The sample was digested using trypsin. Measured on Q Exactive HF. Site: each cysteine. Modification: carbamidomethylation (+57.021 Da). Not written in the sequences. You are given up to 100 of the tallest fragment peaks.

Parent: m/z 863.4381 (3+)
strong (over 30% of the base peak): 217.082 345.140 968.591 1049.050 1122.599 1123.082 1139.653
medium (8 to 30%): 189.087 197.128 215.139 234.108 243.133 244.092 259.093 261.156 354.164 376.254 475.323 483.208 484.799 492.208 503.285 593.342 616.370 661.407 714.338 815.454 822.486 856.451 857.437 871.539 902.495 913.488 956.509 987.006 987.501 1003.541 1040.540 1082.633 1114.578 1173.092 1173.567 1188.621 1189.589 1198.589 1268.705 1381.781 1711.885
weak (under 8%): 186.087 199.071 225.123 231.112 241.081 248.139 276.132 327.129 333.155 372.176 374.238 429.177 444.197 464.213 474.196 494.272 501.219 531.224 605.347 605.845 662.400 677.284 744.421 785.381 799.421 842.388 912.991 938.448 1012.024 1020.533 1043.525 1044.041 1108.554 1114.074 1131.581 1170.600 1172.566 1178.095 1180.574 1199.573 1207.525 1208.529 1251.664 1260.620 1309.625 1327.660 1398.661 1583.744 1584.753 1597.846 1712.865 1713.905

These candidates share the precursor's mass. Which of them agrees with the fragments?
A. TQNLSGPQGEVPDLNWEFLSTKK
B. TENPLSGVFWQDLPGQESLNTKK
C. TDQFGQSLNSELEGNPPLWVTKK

Chosen: C (TDQFGQSLNSELEGNPPLWVTKK). Count the b and y ions that match: 2 for A, 4 for B and 22 for C.

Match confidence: confident
What each peak is: internal-GQ (186.087), a(2) (189.087), b(2)-H2O (199.071), b(2) (217.082), internal-DQ (244.092), internal-QF-CO (248.139), internal-QF (276.132), b(3)-H2O (327.129), internal-QFG (333.155), b(3) (345.140), y(3) (376.254), a(4) (464.213), b(4)-H2O (474.196), y(4) (475.323), y(8)++ (484.799), b(4) (492.208), internal-PPLW (494.272), b(5)-H2O (531.224), internal-PPLWV (593.342), y(5) (661.407), b(6) (677.284), y(15)++ (856.451), precursor-H2O+++ (857.437), y(7) (871.539), y(16)++ (912.991), y(16)++ M+1 (913.488), y(17)++ (956.509), y(8) (968.591), y(18)-NH3++ (1012.024), y(18)++ (1020.533), y(19)-NH3++ (1040.540), y(19)++ (1049.050), y(9) (1082.633), y(20)-NH3++ (1114.074), y(20)-NH3++ M+1 (1114.578), y(10) (1139.653), y(21)-NH3++ (1178.095), b(11) (1207.525), y(11)-NH3 (1251.664), y(11) (1268.705), y(12) (1381.781), y(14) (1597.846), y(15) (1711.885)
Looks chimeric with: ELEELGERLEEAGGATSAQIELNK (3+), giving b(2) (243.133), y(2) (261.156), b(3) (372.176), y(3) (374.238), b(4) (501.219), y(4) (503.285), y(6) (744.421), y(8) (902.495), y(9) (1003.541), y(12) (1188.621), b(10) (1198.589), b(15) (1583.744)